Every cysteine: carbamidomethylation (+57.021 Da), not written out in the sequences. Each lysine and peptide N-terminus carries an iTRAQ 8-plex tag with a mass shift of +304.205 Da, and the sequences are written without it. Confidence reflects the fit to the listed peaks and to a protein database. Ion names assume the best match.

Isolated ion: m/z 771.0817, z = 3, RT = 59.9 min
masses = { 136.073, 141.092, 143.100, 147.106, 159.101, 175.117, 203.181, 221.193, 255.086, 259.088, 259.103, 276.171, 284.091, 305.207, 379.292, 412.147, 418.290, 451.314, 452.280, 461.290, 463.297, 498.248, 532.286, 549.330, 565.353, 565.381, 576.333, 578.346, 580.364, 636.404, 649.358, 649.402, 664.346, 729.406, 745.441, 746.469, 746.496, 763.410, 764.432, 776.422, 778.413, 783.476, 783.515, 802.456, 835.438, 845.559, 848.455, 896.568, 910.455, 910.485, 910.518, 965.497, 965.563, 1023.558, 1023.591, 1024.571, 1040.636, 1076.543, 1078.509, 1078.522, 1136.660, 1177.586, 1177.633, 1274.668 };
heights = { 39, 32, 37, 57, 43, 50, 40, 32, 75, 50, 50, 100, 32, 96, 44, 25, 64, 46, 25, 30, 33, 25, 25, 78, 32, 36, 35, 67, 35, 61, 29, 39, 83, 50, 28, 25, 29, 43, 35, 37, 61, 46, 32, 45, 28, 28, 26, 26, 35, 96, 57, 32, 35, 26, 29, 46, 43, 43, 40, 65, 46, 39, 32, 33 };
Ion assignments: 175.117 [y1], 664.346 [y5], 763.410 [y6], 910.485 [y7], 1023.558 [y8], 1136.660 [y9], 576.333 [b2], 776.422 [b4], 1076.543 [b7], 532.286 [y4-NH3]
Call: RDAEGQDVLLFVDNIFR [99%]
Molecular formula: C96[13C]7H163N28[15N]O31
Monoisotopic mass: 2310.2275 Da
Bond coverage: 9 of 16
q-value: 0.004
Measured neutral mass: 2310.223 Da
Residues the ladder does not order: R1-D2, A3-E4, G5-D7, D13-F16

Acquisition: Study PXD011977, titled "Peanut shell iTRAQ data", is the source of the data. organism=Arachis hypogaea. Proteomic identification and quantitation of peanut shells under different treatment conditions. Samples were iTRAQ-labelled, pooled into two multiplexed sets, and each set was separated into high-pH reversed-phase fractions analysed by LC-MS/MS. Experimental condition: run type: fraction series; material: shell; extract: high-pH reversed-phase peptide fraction; itraq channels: mixed treatment conditions. Protein digestion was performed with trypsin. The mass spectrometer was TripleTOF 5600.